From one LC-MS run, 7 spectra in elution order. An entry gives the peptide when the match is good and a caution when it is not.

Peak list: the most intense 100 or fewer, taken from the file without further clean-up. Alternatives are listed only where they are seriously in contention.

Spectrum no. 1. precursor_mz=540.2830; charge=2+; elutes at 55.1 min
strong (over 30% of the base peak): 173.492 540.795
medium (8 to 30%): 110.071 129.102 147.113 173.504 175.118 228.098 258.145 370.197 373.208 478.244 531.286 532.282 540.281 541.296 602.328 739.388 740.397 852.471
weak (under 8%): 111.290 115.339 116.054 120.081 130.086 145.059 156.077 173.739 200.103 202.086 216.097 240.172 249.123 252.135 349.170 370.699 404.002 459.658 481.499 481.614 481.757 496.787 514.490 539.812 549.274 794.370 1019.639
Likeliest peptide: [+27.9949]-AGALHAQVER, probable
Calculated monoisotopic mass: 1078.5520 Da | Explained intensity: 33% | From protein: Myb-binding protein 1A (MYBBP1A, Q9BQG0) | Measured neutral mass: 1078.551 Da
Peak labels:
110.071,immonium H
175.118,y1
200.103,a3
228.098,b3
370.197,y6^2+
370.699,y6^2+ isotope
478.244,b5
481.757,y9-H2O^2+
531.286,y4
540.281,precursor^2+
549.274,b6
602.328,y5
739.388,y6
740.397,y6 isotope
852.471,y7

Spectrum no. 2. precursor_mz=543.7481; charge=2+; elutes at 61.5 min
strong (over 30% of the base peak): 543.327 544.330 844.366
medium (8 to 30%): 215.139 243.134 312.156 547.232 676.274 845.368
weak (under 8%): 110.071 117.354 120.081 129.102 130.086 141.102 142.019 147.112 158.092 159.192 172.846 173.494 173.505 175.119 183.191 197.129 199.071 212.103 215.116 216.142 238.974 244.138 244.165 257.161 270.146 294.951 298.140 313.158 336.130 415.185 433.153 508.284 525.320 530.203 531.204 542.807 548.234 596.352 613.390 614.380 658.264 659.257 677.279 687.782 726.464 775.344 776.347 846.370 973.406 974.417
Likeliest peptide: LES[-18.0106]DPVC[+58.0055]QR, probable
Calculated monoisotopic mass: 1085.4812 Da | Explained intensity: 38% | From protein: Rho guanine nucleotide exchange factor 5 (ARHGEF5, Q12774) | Measured neutral mass: 1085.482 Da
Peak labels:
158.092,y1-NH3
175.119,y1
197.129,internal PV
199.071,internal ES[-18.0106]
215.139,a2
216.142,a2 isotope
243.134,b2
244.138,b2 isotope
312.156,b3
313.158,b3 isotope
775.344,y6
776.347,y6 isotope
844.366,y7
845.368,y7 isotope
846.370,y7 2nd isotope
973.406,y8
974.417,y8 isotope

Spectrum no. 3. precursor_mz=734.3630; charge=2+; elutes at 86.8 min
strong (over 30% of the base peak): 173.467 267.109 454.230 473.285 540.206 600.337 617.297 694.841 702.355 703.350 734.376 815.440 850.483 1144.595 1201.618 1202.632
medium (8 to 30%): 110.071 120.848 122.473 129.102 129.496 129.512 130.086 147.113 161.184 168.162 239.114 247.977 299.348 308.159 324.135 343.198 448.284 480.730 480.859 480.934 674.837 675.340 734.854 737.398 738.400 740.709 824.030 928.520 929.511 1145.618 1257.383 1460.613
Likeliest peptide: [+27.9949]-THGSEIINDLQGR, likely; alternatively T[+27.9949]HGSEIINDLQGR, unlikely
From protein: Rho-associated protein kinase 2 (ROCK2, O75116) | Measured neutral mass: 1466.711 Da
Peak labels (best match):
110.071,immonium H
239.114,a2
267.109,b2
324.135,b3
473.285,y4
540.206,b5
702.355,y6
815.440,y7
928.520,y8
1144.595,y10
1201.618,y11

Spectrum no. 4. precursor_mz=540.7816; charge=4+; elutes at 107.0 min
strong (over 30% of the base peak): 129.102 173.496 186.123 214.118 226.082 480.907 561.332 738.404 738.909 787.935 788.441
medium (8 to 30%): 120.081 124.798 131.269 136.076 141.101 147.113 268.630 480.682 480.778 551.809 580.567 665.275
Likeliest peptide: NVENEVSTLKDQLEDLK[+58.0055]K, unlikely; alternatively NVENEVSTLK[+58.0055]DQLEDLKK, unlikely
Measured neutral mass: 2159.097 Da
Peak labels (best match):
129.102,y1-H2O
147.113,y1
186.123,a2
214.118,b2
561.332,y4
738.404,y12^2+
738.909,y12^2+ isotope
787.935,y13^2+
788.441,y13^2+ isotope

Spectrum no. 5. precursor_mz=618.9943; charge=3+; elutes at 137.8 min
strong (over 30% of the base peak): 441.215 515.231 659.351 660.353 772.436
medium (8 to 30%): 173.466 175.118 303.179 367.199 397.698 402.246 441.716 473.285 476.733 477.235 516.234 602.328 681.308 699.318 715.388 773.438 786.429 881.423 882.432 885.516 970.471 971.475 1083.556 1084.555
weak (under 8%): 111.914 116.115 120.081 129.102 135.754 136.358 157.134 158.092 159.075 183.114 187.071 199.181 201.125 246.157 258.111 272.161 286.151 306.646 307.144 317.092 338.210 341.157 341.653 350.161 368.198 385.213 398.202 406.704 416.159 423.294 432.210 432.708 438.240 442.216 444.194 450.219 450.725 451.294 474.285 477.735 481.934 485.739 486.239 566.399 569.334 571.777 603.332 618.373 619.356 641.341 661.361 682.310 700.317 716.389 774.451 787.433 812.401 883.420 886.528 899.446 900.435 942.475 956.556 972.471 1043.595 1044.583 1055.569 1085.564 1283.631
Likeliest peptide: M[+15.9949]S[-18.0106]QVAPSLSALIGEAVGAR, probable
Calculated monoisotopic mass: 1853.9669 Da | Explained intensity: 64% | From protein: Nucleolar protein 56 (NOP56, O00567) | Measured neutral mass: 1853.961 Da
Peak labels:
158.092,y1-NH3
159.075,internal SA
175.118,y1
183.114,internal SL-H2O
187.071,internal GE
201.125,internal SL
246.157,y2
258.111,internal GEA
272.161,internal LSA
286.151,y3-NH3
303.179,y3
368.198,internal S[-18.0106]QVA
385.213,internal PSLS
402.246,y4
444.194,b4
473.285,y5
474.285,y5 isotope
515.231,b5
516.234,b5 isotope
569.334,internal PSLSAL
602.328,y6
603.332,y6 isotope
641.341,y7-H2O
659.351,y7
660.353,y7 isotope
661.361,y7 2nd isotope
681.308,b7-H2O
682.310,b7-H2O isotope
699.318,b7
700.317,b7 isotope
772.436,y8
773.438,y8 isotope
812.401,b8
881.423,b9-H2O
882.432,b9-H2O isotope
885.516,y9
942.475,a10
956.556,y10
970.471,b10
971.475,b10 isotope
972.471,b10 2nd isotope
1043.595,y11
1083.556,b11
1084.555,b11 isotope
1085.564,b11 2nd isotope

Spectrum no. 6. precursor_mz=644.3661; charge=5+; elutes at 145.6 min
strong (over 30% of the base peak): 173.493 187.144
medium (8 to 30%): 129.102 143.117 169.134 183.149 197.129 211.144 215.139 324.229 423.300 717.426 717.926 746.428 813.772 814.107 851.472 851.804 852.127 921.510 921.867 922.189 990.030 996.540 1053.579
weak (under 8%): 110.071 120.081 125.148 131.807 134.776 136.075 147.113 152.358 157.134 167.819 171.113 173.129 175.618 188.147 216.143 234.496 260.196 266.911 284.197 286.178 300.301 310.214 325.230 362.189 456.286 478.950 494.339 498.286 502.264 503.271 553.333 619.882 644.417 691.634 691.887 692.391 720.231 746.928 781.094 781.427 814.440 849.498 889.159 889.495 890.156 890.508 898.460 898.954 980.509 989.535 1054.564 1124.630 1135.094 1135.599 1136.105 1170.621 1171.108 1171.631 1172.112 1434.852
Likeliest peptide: TLAGLPLLVAYK[+58.0055]EDEIPVLKDELIHELK, possible
Measured neutral mass: 3216.794 Da
Peak labels:
110.071,immonium H
129.102,y1-H2O
136.075,immonium Y
143.117,internal GL-CO
147.113,y1
171.113,internal GL
183.149,internal LP-CO
187.144,a2
188.147,a2 isotope
197.129,b2-H2O
211.144,internal LP
215.139,b2
216.143,b2 isotope
260.196,y2
284.197,internal LVA
286.178,b3
310.214,internal IPV
324.229,internal LPL
325.230,internal LPL isotope
456.286,b5
553.333,b6
717.426,y12^2+
717.926,y12^2+ isotope
813.772,y20^3+
814.107,y20^3+ isotope
814.440,y20^3+ 2nd isotope
851.472,y21^3+
851.804,y21^3+ isotope
889.159,y22^3+
889.495,y22^3+ isotope
921.510,y23^3+
996.540,y8
1053.579,y17^2+
1124.630,y9
1135.094,y18^2+
1135.599,y18^2+ isotope
1136.105,y18^2+ 2nd isotope
1170.621,y19^2+

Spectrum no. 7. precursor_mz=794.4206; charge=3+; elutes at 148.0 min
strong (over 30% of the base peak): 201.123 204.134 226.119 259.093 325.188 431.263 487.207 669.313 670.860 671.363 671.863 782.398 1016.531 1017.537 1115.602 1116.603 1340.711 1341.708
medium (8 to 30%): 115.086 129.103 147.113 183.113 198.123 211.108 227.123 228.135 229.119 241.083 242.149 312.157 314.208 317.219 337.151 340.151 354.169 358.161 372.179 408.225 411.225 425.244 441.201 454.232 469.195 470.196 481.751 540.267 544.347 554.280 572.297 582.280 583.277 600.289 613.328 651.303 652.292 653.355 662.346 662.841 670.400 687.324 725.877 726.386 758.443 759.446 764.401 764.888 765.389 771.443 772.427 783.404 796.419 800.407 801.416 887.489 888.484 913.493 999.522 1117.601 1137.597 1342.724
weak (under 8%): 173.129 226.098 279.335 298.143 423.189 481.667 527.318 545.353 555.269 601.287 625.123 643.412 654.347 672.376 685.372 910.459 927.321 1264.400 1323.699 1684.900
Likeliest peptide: EVEEISLLQPQVEES[+27.9949]VLNLGK, probable
Calculated monoisotopic mass: 2380.2373 Da | Explained intensity: 77% | From protein: Nucleolar protein 56 (NOP56, O00567) | Measured neutral mass: 2380.240 Da
Peak labels:
129.103,y1-H2O
147.113,y1
198.123,internal QP-CO
201.123,a2
204.134,y2
211.108,b2-H2O
226.119,internal QP
227.123,internal QP isotope
228.135,internal QV
229.119,b2
241.083,internal EE-H2O
242.149,internal LQ
259.093,internal EE
314.208,internal ISL
317.219,y3
325.188,internal PQV
340.151,b3-H2O
354.169,internal EEI-H2O
358.161,b3
372.179,internal EEI
431.263,y4
454.232,internal PQVE
469.195,b4-H2O
470.196,b4-H2O isotope
487.207,b4
527.318,y5-NH3
544.347,y5
545.353,y5 isotope
572.297,a5
582.280,b5-H2O
583.277,internal PQVEE
600.289,b5
601.287,b5 isotope
613.328,y11-H2O^2+
643.412,y6
662.346,y12-NH3^2+
669.313,b6-H2O
670.860,y12^2+
671.363,y12^2+ isotope
671.863,y12^2+ 2nd isotope
687.324,b6
725.877,y13-H2O^2+
758.443,y7
759.446,y7 isotope
782.398,b7-H2O
783.404,b7-H2O isotope
800.407,b7
801.416,b7 isotope
887.489,y8
913.493,b8
1016.531,y9
1017.537,y9 isotope
1115.602,y10
1116.603,y10 isotope
1117.601,y10 2nd isotope
1323.699,y12-NH3
1340.711,y12
1341.708,y12 isotope

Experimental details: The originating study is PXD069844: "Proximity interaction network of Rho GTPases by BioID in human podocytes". Species sampled: Homo sapiens. BioID proximity labelling in immortalized human podocytes with BirA-tagged RhoA, Rac1 and Cdc42 baits. Baits cover wild-type, nucleotide-free and constitutively active forms to map interactors of each nucleotide state. The digest was prepared with trypsin. The data come from Orbitrap Fusion.